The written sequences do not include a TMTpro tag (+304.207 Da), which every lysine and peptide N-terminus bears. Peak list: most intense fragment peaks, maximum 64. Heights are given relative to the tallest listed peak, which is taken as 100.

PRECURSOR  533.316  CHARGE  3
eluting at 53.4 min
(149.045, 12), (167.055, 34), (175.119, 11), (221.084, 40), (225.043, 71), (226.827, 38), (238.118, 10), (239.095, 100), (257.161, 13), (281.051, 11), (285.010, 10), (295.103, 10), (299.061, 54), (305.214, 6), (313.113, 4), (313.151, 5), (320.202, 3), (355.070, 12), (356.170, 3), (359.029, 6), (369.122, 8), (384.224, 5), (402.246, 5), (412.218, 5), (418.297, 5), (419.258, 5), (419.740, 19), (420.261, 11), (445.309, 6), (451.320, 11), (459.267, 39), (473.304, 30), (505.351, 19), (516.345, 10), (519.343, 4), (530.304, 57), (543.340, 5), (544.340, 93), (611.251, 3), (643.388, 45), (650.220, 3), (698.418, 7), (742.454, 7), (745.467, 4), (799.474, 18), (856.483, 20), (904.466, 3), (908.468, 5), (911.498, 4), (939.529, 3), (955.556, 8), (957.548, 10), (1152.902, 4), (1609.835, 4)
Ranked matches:
#1 PAAPGTGVIAGGAVR, probability 0.99
Chemical formula: C64[13C]7H121N19[15N]2O20
Share of listed intensity explained: 42%
Backbone bonds with an ion: 10 of 14
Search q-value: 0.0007
Protein: Small ribosomal subunit protein uS5 (rpsE, Q6MJ29)
Peak annotations:
175.119  y1
402.246  y4
459.267  y5
530.304  y6
643.388  y7
742.454  y8
957.548  y11
473.304  b2
544.340  b3
698.418  b5
856.483  b7
955.556  b8
257.161  y2-NH3
939.529  y11-H2O
445.309  a2
516.345  a3
799.474  precursor²⁺
313.151  internal-PGTG
412.218  internal-PGTGV
305.214  cleaved tag

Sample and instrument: For digestion, trypsin was used. Instrument: Orbitrap Fusion Lumos.